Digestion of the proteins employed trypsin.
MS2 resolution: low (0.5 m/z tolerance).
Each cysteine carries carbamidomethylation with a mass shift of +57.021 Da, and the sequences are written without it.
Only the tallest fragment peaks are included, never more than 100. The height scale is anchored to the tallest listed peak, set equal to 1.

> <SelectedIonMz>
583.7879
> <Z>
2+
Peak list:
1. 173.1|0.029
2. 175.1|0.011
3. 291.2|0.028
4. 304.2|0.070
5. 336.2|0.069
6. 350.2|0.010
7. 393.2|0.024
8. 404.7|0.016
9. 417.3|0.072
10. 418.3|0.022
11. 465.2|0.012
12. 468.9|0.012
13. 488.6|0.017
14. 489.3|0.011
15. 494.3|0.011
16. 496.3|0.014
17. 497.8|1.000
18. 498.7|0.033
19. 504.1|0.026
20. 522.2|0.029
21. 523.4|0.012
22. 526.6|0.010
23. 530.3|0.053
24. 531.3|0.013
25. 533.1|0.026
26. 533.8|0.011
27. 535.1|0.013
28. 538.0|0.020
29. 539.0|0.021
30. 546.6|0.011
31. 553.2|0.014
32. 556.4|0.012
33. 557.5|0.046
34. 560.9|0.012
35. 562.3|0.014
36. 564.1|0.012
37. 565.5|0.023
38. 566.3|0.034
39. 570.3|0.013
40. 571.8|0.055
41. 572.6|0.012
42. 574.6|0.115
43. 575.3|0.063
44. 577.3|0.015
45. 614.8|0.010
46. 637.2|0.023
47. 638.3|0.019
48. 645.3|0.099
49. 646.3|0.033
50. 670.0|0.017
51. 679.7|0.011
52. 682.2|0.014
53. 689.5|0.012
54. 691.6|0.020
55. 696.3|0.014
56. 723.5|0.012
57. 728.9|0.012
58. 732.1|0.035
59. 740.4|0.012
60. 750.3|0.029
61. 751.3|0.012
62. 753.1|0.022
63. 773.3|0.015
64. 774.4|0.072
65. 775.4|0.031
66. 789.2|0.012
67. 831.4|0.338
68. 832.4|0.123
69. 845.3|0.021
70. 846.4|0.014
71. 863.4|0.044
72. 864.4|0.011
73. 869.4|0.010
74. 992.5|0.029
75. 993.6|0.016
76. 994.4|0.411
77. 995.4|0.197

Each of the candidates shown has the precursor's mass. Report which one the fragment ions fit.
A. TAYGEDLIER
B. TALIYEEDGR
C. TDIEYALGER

Answer: A

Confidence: very high, 99%
Interpreted peaks:
304.2 → y2
417.3 → y3
530.3 → y4
645.3 → y5
774.4 → y6
831.4 → y7
994.4 → y8
497.8 → y8^2+
173.1 → b2
336.2 → b3
393.2 → b4
522.2 → b5
637.2 → b6
750.3 → b7
863.4 → b8
992.5 → b9
504.1 → b5-18
845.3 → b8-18
574.6 → precursor-18^2+
418.3 → y3 iso1
523.4 → b5 iso1
531.3 → y4 iso1
646.3 → y5 iso1
751.3 → b7 iso1
775.4 → y6 iso1
832.4 → y7 iso1
846.4 → b8-18 iso1
864.4 → b8 iso1
993.6 → b9 iso1
995.4 → y8 iso1